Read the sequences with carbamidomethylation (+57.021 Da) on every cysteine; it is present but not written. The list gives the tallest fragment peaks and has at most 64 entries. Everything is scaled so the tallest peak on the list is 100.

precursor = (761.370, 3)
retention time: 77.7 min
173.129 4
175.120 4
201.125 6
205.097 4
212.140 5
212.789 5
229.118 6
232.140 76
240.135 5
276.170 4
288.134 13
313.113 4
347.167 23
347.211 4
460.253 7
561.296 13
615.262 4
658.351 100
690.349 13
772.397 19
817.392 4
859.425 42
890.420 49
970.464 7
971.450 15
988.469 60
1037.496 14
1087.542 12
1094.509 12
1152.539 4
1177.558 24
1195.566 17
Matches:
#1 KFAEDVAEFGTVESNPTIDGR (confidence 99%)
Formula: C99H152N26O36; Intensity explained: 92%; Neutral mass: 2281.088 Da; Residues the ladder does not order: K1-F2, E4-V6, A7-E8
Peaks accounted for:
173.129 4 = int. TV-CO
175.120 4 = y1+
201.125 6 = int. TV
205.097 4 = int. FG
212.140 5 = unknown
212.789 5 = unknown
229.118 6 = int. VE
232.140 76 = y2+
240.135 5 = unknown
276.170 4 = b2+
288.134 13 = unknown
313.113 4 = unknown
347.167 23 = y3+
347.211 4 = b3+
460.253 7 = y4+
561.296 13 = y5+
615.262 4 = unknown
658.351 100 = y6+
690.349 13 = b6+
772.397 19 = y7+
817.392 4 = unknown
859.425 42 = y8+
890.420 49 = b8+
970.464 7 = y9-H2O+
971.450 15 = y9-NH3+
988.469 60 = y9+
1037.496 14 = b9+
1087.542 12 = y10+
1094.509 12 = b10+
1152.539 4 = unknown
1177.558 24 = b11-H2O+
1195.566 17 = b11+

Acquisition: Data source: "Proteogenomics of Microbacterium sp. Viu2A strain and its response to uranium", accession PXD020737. The specimen is from Microbacterium sp. Protease: trypsin. The mass spectrometer used for acquisition was Q Exactive HF.